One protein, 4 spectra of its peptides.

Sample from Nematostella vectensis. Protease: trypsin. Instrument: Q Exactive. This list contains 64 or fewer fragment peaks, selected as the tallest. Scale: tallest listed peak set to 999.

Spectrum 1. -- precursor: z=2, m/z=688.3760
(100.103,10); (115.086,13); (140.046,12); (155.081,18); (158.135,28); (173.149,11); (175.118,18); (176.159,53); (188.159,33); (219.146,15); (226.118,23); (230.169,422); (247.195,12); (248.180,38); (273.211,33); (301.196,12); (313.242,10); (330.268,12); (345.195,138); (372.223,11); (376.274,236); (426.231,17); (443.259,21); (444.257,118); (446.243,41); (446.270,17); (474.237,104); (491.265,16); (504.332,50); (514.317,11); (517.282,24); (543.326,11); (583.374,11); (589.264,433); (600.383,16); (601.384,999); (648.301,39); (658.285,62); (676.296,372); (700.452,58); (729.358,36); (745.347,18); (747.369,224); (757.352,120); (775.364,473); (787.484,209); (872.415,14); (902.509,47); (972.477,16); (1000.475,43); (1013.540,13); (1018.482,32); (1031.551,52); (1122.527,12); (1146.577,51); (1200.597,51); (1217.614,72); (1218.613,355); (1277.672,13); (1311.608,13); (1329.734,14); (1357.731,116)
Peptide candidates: {"[TMT6plex]-DEDSVPQK[TMT6plex]": "almost certain, 99%"}
Peak identities:
y(3)	601.384
b(5)	775.364
b(3)	589.264
intact tag	230.169
b(4)	676.296
y(1)	376.274
a(5)	747.369
y(5)	787.484
b(1)	345.195
b(5)-H2O	757.352
b(2)	474.237
b(4)-H2O	658.285
y(4)	700.452
y(7)	1031.551
y(2)	504.332
y(6)	902.509
b(7)	1000.475
a(2)	446.243
a(4)	648.301
int PQ	226.118
a(7)	972.477
b(6)	872.415
y(7)-H2O	1013.540
y(3)-H2O	583.374

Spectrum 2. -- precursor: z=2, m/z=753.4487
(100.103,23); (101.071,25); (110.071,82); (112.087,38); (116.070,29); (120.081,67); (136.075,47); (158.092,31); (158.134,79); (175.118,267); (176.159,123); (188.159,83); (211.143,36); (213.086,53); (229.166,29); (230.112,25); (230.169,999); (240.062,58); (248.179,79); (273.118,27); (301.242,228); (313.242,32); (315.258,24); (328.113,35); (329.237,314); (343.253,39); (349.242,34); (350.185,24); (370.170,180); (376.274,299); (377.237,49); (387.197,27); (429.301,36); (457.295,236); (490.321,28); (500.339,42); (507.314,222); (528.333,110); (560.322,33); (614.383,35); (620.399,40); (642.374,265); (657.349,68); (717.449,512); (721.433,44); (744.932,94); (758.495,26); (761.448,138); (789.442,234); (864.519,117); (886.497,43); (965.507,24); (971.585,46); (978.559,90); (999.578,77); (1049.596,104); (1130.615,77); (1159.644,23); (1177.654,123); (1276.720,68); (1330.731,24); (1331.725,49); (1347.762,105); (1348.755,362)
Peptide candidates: {"[TMT6plex]-VQANFPIMK[TMT6plex]": "almost certain, 99%"}
Peak identities:
intact tag	230.169
y(4)	717.449
b(1)	329.237
y(1)	376.274
b(4)	642.374
b(2)	457.295
b(5)	789.442
a(1)	301.242
y(2)	507.314
a(5)	761.448
y(8)	1177.654
y(5)	864.519
b(3)	528.333
y(7)	1049.596
precursor-NH3++	744.932
y(6)	978.559
b(8)	1130.615
b(7)	999.578
immonium F	120.081
a(7)	971.585
b(6)	886.497
a(3)	500.339
y(3)	620.399
int PI	211.143
a(2)	429.301
a(4)	614.383
immonium Q	101.071

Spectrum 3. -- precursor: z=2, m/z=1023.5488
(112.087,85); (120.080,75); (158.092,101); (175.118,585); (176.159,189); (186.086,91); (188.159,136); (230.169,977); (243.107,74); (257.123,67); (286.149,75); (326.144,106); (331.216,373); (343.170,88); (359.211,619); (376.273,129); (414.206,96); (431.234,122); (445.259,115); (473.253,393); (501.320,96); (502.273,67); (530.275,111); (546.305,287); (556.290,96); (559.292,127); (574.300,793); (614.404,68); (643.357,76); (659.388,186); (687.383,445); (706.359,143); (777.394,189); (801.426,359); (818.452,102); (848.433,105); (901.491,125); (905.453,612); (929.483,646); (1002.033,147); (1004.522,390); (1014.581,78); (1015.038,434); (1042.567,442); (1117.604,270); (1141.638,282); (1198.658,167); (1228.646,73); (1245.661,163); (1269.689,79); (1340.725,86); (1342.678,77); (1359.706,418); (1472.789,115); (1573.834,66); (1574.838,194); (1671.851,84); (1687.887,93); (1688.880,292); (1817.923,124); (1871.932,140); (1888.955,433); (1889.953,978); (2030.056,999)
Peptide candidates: {"[TMT6plex]-ENTINQLVGAAFGAAGQR": "almost certain, 99%"}
Peak identities:
intact tag	230.169
b(3)	574.300
b(6)	929.483
b(1)	359.211
y(10)	905.453
y(1)	175.118
b(4)	687.383
b(7)	1042.567
precursor-NH3++	1015.038
y(14)	1359.706
b(2)	473.253
y(11)	1004.522
a(1)	331.216
b(5)	801.426
a(3)	546.305
b(8)	1141.638
y(12)	1117.604
y(8)	777.394
a(4)	659.388
b(9)	1198.658
y(13)	1245.661
y(7)	706.359
y(6)	559.292
a(6)	901.491
y(4)	431.234
y(15)	1472.789
a(2)	445.259
y(9)	848.433
y(1)-NH3	158.092
b(3)-H2O	556.290
y(4)-NH3	414.206
y(17)	1687.887
int GQ	186.086
y(3)-NH3	343.170
b(11)	1340.725
immonium R-NH3	112.087
b(10)	1269.689
y(14)-NH3	1342.678
y(2)-NH3	286.149
immonium F	120.080
int NQ	243.107
y(13)-NH3	1228.646
y(5)	502.273
int AGQ	257.123
y(16)	1573.834

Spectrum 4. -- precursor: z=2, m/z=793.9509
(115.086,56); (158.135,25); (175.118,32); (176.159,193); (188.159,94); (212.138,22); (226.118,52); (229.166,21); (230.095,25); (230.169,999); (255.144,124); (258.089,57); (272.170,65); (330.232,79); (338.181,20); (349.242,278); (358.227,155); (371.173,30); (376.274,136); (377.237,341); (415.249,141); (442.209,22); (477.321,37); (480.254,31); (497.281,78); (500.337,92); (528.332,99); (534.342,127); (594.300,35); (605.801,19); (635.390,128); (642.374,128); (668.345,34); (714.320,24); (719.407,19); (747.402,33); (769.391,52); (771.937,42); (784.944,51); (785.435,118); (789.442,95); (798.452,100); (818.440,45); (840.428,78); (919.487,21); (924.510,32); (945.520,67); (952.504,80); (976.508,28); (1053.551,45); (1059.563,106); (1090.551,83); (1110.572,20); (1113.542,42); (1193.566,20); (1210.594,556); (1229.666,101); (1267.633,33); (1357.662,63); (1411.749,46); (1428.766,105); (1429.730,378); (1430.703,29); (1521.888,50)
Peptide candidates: {"[TMT6plex]-QGINFYTGTK[TMT6plex]": "almost certain, 99%"}
Peak identities:
intact tag	230.169
b(1)	358.227
b(2)	415.249
y(1)	376.274
b(4)	642.374
y(4)	635.390
y(3)	534.342
precursor-NH3++	785.435
y(7)	1059.563
y(9)	1229.666
y(5)	798.452
b(3)	528.332
b(5)	789.442
a(3)	500.337
b(6)	952.504
a(1)	330.232
y(6)	945.520
precursor-H2O++	784.944
b(7)	1053.551
y(2)	477.321
a(6)	924.510
b(8)	1110.572

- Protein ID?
  methylmalonate-semialdehyde dehydrogenase (CoA acylating) (NEMVEDRAFT_v1g177644, A7RGP1).

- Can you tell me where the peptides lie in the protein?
  ENTINQLVGAAFGAAGQR (295-312), QGINFYTGTK (497-506), DEDSVPQK (514-521), VQANFPIMK (522-530).

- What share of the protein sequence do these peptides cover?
  Coverage: 45 of 530 residues, 8%.